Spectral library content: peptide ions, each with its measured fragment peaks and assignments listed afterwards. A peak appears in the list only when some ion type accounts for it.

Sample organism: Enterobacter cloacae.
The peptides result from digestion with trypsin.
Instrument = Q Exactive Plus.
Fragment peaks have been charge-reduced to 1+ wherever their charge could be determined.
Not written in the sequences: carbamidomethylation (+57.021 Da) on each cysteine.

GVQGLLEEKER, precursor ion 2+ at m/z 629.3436
[101.072, 47] = immonium Q|[102.056, 3] = immonium E|[129.103, 65] = a2|[157.098, 27] = b2|[175.119, 27] = y1
[186.088, 9] = internal-QG|[228.135, 8] = internal-VQ|[285.156, 9] = b3|[299.173, 8] = internal-QGL|[304.165, 5] = y2
[342.177, 14] = b4|[427.270, 9] = a5|[432.260, 10] = y3|[455.265, 6] = b5|[487.271, 8] = y8^2
[542.296, 49] = b10^2|[542.789, 72] = y9-NH3^2|[561.296, 27] = y4|[690.344, 43] = y5|[803.428, 76] = y6
[916.508, 19] = y7|[973.534, 100] = y8|[1084.566, 17] = y9-NH3|[1101.592, 57] = y9
Posterior probability: 0.99

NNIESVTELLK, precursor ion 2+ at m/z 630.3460
[87.056, 17] = a1|[129.103, 24] = y1-H2O|[130.087, 10] = y1-NH3|[147.113, 19] = y1|[183.114, 5] = internal-VT-H2O
[201.100, 9] = a2|[201.124, 7] = internal-VT|[212.067, 35] = b2-NH3|[215.139, 5] = internal-IE-CO|[229.094, 100] = b2
[243.134, 6] = internal-IE|[260.197, 12] = y2|[325.152, 12] = b3-NH3|[342.178, 27] = b3|[344.183, 7] = internal-TEL
[373.283, 12] = y3|[417.201, 5] = internal-ESVT|[502.330, 8] = y4|[603.374, 22] = y5|[702.442, 11] = y6
[789.474, 62] = y7|[900.509, 18] = y8-H2O|[918.517, 94] = y8|[1031.602, 37] = y9
Posterior probability: 0.99

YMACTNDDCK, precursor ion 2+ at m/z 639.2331
[104.053, 7] = immonium M|[129.103, 15] = y1-H2O|[133.044, 6] = immonium C(cam)|[136.076, 55] = immonium Y|[147.113, 6] = y1
[267.117, 100] = a2|[295.111, 39] = b2|[307.145, 34] = y2|[422.174, 7] = y3|[537.195, 12] = y4
[651.234, 6] = y5|[752.288, 44] = y6|[912.319, 24] = y7|[983.356, 86] = y8
Posterior probability: 0.99

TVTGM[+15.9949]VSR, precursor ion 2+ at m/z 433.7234
[72.082, 26] = immonium V|[74.061, 37] = a1|[112.087, 5] = immonium R-NH3|[158.093, 4] = y1-NH3|[173.129, 100] = a2
[175.119, 26] = y1|[201.124, 22] = b2|[333.666, 3] = y6^2|[361.219, 3] = y3|[425.209, 4] = prec-NH3^2
[508.255, 3] = y4|[565.277, 9] = y5|[602.327, 56] = y6-CH4SO|[666.325, 46] = y6
Posterior probability: 0.99

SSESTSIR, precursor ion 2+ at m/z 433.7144
[74.061, 13] = immonium T|[84.045, 14] = immonium E-H2O|[86.097, 10] = immonium L/I|[102.056, 52] = immonium E|[112.088, 3] = immonium R-NH3
[147.077, 53] = a2|[157.061, 20] = b2-H2O|[158.093, 3] = y1-NH3|[171.077, 4] = internal-ST-H2O|[175.072, 36] = b2
[175.119, 25] = y1|[189.088, 11] = internal-ST|[199.072, 10] = internal-SE-H2O|[201.124, 2] = internal-SI|[217.082, 11] = internal-SE
[238.647, 3] = y4^2|[286.104, 17] = b3-H2O|[288.203, 6] = y2|[304.115, 3] = b3|[358.209, 3] = y3-NH3
[375.236, 24] = y3|[476.284, 27] = y4|[545.300, 5] = y5-H2O|[563.316, 100] = y5|[674.349, 14] = y6-H2O
[692.359, 72] = y6|[761.379, 8] = y7-H2O|[779.389, 11] = y7
Posterior probability: 0.99